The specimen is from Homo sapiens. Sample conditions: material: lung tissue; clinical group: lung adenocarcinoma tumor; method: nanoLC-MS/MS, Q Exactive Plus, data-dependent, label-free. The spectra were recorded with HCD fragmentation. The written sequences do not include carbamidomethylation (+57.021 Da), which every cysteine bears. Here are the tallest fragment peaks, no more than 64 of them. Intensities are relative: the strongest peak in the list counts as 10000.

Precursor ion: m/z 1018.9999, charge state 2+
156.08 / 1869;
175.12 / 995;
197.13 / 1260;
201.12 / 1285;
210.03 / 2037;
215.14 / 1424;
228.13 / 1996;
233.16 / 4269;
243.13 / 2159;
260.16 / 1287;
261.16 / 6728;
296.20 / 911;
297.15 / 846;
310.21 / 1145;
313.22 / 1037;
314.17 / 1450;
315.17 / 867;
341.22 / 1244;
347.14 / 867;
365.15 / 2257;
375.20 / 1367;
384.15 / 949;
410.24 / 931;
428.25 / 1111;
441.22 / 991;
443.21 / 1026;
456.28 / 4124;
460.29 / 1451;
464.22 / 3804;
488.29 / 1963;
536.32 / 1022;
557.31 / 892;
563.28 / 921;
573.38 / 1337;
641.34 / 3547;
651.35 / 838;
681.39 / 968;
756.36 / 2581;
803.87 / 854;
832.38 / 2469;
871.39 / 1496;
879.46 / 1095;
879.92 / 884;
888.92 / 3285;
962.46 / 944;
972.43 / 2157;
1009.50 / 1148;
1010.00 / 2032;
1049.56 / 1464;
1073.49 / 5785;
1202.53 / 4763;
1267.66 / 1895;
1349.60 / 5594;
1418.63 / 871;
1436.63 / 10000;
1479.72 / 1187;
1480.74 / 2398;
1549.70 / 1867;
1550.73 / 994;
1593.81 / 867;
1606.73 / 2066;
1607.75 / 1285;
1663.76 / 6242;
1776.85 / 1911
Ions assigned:
156.08,y1
441.22,y3
641.34,y5
756.36,y6
871.39,y7
972.43,y8
1073.49,y9
1202.53,y10
1349.60,y11
1436.63,y12
1549.70,y13
1606.73,y14
803.87,y14++
1663.76,y15
832.38,y15++
1776.85,y16
888.92,y16++
962.46,y17++
261.16,b2
488.29,b5
1418.63,y12-H2O
879.92,y16-H2O++
233.16,a2
460.29,a5
1010.00,parent-H2O++
201.12,LS internal
228.13,IGG internal
315.17,GGLS internal
341.22,IGGL internal
375.20,FIGG internal
Candidate: LFIGGLSFETTDDSLREH (confidence 0.99)
Share of listed intensity explained: 63%
Bond coverage: 15 of 17
Protein's organism: Homo sapiens
Precursor neutral mass: 2035.985 Da